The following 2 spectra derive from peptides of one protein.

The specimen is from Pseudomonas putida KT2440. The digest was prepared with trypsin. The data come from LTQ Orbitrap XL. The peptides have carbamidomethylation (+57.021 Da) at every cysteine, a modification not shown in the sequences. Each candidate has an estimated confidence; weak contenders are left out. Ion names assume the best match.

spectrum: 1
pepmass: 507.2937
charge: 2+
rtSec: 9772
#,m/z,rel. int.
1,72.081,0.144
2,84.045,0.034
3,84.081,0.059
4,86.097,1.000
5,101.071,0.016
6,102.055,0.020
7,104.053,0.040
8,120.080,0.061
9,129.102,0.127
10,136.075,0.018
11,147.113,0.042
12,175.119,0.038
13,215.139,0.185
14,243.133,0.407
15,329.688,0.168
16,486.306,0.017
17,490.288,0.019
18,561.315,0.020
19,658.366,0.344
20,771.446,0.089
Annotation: 86.097 imm. L/I | 243.133 b2 | 658.366 y6 | 215.139 a2 | 329.688 y6++ | 771.446 y7 | 104.053 imm. M | 175.119 y1 | 84.045 imm. E-H2O | 561.315 y5 | 102.055 imm. E
Call: IELPAALMR
Assignment confidence: very strong, 99%
Next best: nothing close

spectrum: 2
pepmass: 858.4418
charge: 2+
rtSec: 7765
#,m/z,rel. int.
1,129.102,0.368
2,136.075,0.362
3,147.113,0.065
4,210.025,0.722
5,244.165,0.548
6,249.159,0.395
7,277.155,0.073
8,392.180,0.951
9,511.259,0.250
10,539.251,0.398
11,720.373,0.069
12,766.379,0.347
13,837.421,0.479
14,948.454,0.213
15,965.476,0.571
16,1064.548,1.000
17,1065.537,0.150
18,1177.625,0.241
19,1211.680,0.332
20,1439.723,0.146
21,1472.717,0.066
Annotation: 1064.548 y9 | 392.180 b3 | 965.476 y8 | 244.165 y2 | 837.421 y7 | 539.251 b4 | 249.159 a2 | 129.102 y1-H2O | 136.075 imm. Y | 766.379 y6 | 1177.625 y10 | 948.454 y8-NH3 | 1439.723 y12 | 277.155 b2 | 720.373 y12++ | 1472.717 b12 | 147.113 y1
Call: LYDFIVQAHEQQPK
Assignment confidence: very strong, 99%
Next best: nothing close

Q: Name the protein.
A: Nuclease SbcCD subunit D (sbcD, Q88LB0).

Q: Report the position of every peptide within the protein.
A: LYDFIVQAHEQQPK (63-76), IELPAALMR (92-100).

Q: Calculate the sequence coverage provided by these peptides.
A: 6% of the sequence (23 out of 412 residues).